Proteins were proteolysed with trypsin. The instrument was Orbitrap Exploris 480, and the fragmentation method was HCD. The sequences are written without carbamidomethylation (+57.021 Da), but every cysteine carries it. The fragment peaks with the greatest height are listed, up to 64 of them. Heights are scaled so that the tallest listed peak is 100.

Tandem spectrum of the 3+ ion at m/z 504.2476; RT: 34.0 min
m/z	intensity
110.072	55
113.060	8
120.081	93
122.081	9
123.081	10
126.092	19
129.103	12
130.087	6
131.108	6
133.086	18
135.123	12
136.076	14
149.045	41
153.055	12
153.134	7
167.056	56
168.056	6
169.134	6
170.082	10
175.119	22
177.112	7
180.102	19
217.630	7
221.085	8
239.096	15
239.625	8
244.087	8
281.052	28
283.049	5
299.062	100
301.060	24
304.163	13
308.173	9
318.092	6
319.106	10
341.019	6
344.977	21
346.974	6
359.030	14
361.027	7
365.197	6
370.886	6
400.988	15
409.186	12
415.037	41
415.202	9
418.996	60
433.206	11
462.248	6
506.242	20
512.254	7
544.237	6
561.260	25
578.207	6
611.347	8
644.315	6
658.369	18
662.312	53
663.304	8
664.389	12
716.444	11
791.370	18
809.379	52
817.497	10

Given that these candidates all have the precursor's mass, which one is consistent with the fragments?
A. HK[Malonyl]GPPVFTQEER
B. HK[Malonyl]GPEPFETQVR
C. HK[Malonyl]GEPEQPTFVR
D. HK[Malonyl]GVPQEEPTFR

Which one? A, HK[Malonyl]GPPVFTQEER. Totals of matched b and y ions: 8 for A, 3 for B, 2 for C and 2 for D.

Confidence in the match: confident, 99%
Peaks accounted for: 120.081 Imm-F; 110.072 Imm-H; 662.312 y5; 809.379 y6; 561.260 y4; 175.119 y1; 506.242 b4; 791.370 y6-H2O; 304.163 y2; 409.186 b3; 433.206 y3; 544.237 y4-NH3